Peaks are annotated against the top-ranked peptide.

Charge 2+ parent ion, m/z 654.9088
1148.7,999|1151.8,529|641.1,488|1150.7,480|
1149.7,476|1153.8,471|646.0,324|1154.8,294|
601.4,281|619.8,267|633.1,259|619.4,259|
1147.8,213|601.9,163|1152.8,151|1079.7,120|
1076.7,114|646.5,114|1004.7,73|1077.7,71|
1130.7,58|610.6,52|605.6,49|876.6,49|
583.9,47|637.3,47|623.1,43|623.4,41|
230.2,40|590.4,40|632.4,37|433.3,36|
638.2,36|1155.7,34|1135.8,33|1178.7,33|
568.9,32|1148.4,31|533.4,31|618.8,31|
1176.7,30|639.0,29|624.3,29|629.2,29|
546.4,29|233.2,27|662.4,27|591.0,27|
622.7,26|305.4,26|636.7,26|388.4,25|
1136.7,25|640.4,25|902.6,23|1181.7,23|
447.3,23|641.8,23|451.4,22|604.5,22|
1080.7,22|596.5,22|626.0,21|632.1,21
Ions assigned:
y1	451.4
b2	447.3
b3	546.4
b4	633.1
y1-H2O	433.3
prec-H2O^2	646.0
Candidate sequences:
1. [TMTpro]-AAVSPQK[TMTpro]	tentative
2. [TMTpro]-FPLLTTRR with an M+1 precursor	doubtful
Different peptides fit this precursor.
Neutral mass: 1307.803 Da

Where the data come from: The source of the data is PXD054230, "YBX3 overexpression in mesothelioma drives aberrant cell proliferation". Source organism: Homo sapiens. Conditions of this sample: material: cultured cells; extract: OOPS interface (RNA-bound proteins); mixed conditions: mesothelioma patient-derived cell lines 7T, 8T, 13T and healthy primary control cells. Digestion protease: trypsin. Acquisition: CID on Orbitrap Fusion Lumos. Fragment m/z values are accurate only to about 0.5.